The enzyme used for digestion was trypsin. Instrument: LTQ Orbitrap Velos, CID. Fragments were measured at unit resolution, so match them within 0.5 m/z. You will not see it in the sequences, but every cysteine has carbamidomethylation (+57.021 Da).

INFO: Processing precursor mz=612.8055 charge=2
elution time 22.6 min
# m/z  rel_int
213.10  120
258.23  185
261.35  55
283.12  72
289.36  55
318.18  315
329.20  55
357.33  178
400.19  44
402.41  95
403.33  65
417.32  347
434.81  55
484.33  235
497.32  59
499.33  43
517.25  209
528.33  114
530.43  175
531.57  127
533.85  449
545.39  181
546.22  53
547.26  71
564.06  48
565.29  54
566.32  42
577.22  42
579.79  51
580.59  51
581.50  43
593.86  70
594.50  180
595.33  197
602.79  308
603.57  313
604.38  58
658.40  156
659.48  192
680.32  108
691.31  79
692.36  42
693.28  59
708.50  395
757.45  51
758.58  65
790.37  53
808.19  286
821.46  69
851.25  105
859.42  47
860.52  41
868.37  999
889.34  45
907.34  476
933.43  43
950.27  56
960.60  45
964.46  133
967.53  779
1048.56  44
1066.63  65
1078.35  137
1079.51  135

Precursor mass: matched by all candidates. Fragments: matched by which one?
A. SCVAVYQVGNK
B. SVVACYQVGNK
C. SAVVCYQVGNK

SAVVCYQVGNK, candidate C.

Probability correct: 99%
Matched peaks:
* 258.23 = b3
* 261.35 = y2
* 318.18 = y3
* 329.20 = a4
* 357.33 = b4
* 400.19 = y4-NH3
* 417.32 = y4
* 434.81 = y7(2+)
* 484.33 = y8(2+)
* 499.33 = b5-H2O
* 517.25 = b5
* 528.33 = y5-NH3
* 533.85 = y9(2+)
* 545.39 = y5
* 546.22 = y5 iso1
* 603.57 = prec-H2O(2+)
* 680.32 = b6
* 691.31 = y6-NH3
* 692.36 = y6-NH3 iso1
* 708.50 = y6
* 790.37 = b7-H2O
* 808.19 = b7
* 851.25 = y7-NH3
* 868.37 = y7
* 889.34 = b8-H2O
* 907.34 = b8
* 964.46 = b9
* 967.53 = y8
* 1048.56 = y9-H2O
* 1066.63 = y9
* 1078.35 = b10